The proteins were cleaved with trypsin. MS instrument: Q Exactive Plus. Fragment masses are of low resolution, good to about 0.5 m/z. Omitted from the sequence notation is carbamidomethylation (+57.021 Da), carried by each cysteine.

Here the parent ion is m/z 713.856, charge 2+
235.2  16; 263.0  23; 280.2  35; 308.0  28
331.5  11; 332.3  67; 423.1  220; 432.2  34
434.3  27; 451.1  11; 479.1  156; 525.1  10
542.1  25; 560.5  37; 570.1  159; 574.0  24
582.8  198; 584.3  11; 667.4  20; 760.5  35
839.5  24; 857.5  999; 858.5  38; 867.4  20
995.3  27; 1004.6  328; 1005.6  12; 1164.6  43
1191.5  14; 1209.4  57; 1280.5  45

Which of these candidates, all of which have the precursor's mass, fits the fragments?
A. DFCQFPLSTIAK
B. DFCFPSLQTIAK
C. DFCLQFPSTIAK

Choice B, DFCFPSLQTIAK. Series b and y, matched ions: 10 for A, 16 for B and 10 for C.

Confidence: confident
Ion assignments: 432.2 y4, 560.5 y5, 760.5 y7, 857.5 y8, 1004.6 y9, 1164.6 y10, 582.8 y10(2+), 263.0 b2, 423.1 b3, 570.1 b4, 667.4 b5, 867.4 b7, 995.3 b8, 1209.4 b10, 1280.5 b11, 574.0 y10-H2O(2+), 1191.5 b10-H2O, 235.2 a2, 542.1 a4, 858.5 y8 M+1, 1005.6 y9 M+1